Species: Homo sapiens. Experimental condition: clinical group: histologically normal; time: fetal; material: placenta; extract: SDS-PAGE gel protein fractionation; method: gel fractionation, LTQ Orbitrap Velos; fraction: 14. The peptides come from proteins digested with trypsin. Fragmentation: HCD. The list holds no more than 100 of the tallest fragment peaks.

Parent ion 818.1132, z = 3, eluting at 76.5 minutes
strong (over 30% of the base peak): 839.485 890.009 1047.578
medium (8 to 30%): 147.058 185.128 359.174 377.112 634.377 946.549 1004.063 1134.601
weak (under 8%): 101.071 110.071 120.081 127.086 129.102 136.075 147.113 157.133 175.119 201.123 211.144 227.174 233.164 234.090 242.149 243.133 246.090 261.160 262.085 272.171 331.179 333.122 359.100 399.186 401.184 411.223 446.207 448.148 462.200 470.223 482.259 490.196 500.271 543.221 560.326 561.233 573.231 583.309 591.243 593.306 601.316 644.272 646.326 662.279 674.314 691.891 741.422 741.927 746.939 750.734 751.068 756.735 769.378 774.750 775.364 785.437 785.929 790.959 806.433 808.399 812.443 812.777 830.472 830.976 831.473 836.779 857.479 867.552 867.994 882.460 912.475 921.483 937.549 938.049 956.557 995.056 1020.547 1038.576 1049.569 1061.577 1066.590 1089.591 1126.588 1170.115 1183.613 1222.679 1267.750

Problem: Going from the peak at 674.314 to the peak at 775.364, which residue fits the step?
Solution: Gap: 101.050 | Match: threonine (T) | Residue mass: 101.048

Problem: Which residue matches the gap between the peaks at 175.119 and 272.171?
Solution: They sit 97.052 apart, and that matches proline (P) (residue mass 97.053).

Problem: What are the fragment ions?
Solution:
- y(1), 175.12
- y(2), 272.17
- y(8), 867.55
- y(12), 1267.75
- y(12)^2, 634.38
- y(13)^2, 691.89
- y(14)^2, 741.42
- y(15)^2, 790.96
- y(16)^2, 839.49
- y(17)^2, 890.01
- y(18)^2, 946.55
- y(19)^2, 1004.06
- y(20)^2, 1047.58
- b(3), 359.17
- b(4), 446.21
- b(5), 561.23
- b(6), 674.31
- b(7), 775.36
- y(10)-NH3, 1066.59
- y(16)-H2O^2, 830.47
- y(16)-NH3^2, 830.98
- y(18)-H2O^2, 937.55
- y(19)-H2O^2, 995.06
- y(20)-H2O^2, 1038.58
- b(5)-H2O, 543.22
- a(1), 129.10
- a(3), 331.18
- a(6), 646.33
- parent-NH3^3, 812.44
- int AI-CO, 157.13
- int AI, 185.13
- int LL, 227.17
- int PVVD, 411.22
- int PVVDA, 482.26
- y(14)^2 isotope, 741.93
- parent-NH3^3 isotope, 812.78
- y(16)-NH3^2 isotope, 831.47
- y(18)-H2O^2 isotope, 938.05

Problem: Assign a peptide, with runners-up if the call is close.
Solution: (carb)-LAMSDLTPVVDAITDALLAARPR
Confidence: 99%
Alternative assignments: nothing close